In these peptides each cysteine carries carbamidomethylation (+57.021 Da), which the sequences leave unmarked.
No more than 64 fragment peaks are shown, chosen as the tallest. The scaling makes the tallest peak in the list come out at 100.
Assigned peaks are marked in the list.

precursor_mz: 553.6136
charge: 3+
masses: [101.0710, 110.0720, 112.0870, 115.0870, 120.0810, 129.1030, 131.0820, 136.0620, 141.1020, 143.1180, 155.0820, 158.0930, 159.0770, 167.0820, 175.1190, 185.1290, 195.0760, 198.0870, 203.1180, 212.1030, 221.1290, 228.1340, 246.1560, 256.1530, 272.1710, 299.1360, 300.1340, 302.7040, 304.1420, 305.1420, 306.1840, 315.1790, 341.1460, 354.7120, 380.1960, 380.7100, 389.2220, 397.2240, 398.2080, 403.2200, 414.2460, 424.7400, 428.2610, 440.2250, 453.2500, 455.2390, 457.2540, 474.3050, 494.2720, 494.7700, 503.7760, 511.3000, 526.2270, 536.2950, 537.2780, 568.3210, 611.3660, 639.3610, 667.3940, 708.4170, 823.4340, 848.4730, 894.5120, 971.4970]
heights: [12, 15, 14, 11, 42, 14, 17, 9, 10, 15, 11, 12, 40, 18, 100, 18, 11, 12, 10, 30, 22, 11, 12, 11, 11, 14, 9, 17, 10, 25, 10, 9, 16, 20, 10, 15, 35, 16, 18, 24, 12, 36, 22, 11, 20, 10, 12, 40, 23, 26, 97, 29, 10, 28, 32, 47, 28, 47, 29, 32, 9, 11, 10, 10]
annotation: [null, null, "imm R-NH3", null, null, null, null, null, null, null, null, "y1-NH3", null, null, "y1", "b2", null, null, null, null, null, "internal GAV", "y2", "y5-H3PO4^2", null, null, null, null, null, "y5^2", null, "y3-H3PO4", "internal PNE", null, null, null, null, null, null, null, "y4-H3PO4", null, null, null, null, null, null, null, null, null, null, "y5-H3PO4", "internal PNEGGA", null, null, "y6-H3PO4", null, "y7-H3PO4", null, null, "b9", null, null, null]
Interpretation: LAIPNEGGAVAGPVS[Phospho]AR 0.99
Formula: C68H116N21O25P
Calculated monoisotopic mass: 1657.8189 Da
Error: +0.1 ppm
Bonds covered: 5 of 16
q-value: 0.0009
Source protein: SAM and PH domain-containing protein (ham-9, Q7S041)
Organism: Neurospora crassa
Observed mass: 1657.819 Da
Order taken from the database: L1-A2, I3-A9, V10-G12, P13-S15

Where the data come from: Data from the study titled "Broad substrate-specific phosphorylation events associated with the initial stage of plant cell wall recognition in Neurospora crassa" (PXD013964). Sampled organism(s): Neurospora crassa. The study asks how Neurospora crassa changes protein phosphorylation in the first minutes after sensing plant cell wall-related sugars. Sucrose-grown wild-type mycelium was starved briefly, then shifted for 2 min to D-galacturonic acid plus L-rhamnose, D-glucose, D-xylose, cellobiose or glucomannodextrins, or kept for 1 h without carbon, with 4 biological replicates. Global proteome and IMAC-enriched phosphoproteome were measured label-free. Sample details: strain: FGSC 2489; genotype: wild type; medium: Vogel's salts, pre-grown on 2% sucrose; treatment: D-xylose; dose: 2 mM; time: 2 minute; extract: IMAC phosphopeptide enrichment. The digest was prepared with trypsin. Tandem mass spectra were obtained on Q Exactive.